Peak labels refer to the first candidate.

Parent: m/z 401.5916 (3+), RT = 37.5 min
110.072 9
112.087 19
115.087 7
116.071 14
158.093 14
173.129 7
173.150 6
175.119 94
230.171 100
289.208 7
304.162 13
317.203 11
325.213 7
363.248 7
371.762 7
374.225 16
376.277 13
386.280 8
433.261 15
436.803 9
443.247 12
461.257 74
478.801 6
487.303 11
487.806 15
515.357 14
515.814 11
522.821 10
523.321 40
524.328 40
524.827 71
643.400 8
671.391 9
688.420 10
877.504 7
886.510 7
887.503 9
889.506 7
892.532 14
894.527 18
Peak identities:
mz,ion
175.119,y1 +R
371.762,y4(2+) +PLK(tmt)
374.225,b2 +(tmt)-GS
461.257,b3 +S
671.391,b5 +PL
158.093,y1-NH3
515.357,y2-NH3
363.248,y4-NH3(2+)
443.247,b3-H2O
433.261,a3
643.400,a5
112.087,immonium R-NH3
230.171,intact tag
Candidates, best first:
* (tmt)-GSSPLK(tmt)R (0.85)
* (tmt)-SSGPLRK(tmt) (0.05)
More than one sequence is compatible with the scan.
Mass error: -1.6 ppm
Observed mass: 1201.753 Da
Cleavage: one end was not made by the enzyme
Residues whose order the peaks leave open: G1-S2, P4-L5

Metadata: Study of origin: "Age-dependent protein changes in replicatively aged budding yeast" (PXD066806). The sample derives from Saccharomyces cerevisiae. Conditions of this sample: strain: BY4743 (diploid); material: isolated nuclei. Digestion enzyme: trypsin. What were the spectra measured on? Q Exactive.